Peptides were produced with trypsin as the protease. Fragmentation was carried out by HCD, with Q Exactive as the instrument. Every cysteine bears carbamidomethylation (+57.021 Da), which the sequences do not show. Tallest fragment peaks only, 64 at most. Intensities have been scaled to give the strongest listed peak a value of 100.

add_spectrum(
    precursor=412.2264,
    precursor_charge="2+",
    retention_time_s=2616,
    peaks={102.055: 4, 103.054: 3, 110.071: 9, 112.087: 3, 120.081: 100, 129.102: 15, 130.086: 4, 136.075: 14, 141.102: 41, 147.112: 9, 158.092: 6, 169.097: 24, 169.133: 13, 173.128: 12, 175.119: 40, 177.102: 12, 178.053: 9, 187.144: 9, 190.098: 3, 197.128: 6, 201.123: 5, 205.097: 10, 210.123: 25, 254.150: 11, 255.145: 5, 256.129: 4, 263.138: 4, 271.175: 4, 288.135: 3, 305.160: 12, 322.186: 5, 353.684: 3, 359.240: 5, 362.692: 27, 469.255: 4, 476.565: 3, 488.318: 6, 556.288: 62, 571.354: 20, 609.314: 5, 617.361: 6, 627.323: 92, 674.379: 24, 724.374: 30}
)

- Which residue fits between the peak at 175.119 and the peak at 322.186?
  gap=147.067; residue=phenylalanine (F); residue mass=147.068

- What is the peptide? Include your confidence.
  VPASFFR, 99%

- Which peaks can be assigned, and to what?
  112.087: Imm-R-NH3
120.081: Imm-F
141.102: int PA-CO
158.092: y1-NH3
169.097: int PA
169.133: a2
175.119: y1
197.128: b2
256.129: int PAS
305.160: y2-NH3
322.186: y2
353.684: y6-H2O 2+
362.692: y6 2+
469.255: y3
556.288: y4
609.314: y5-H2O
627.323: y5
724.374: y6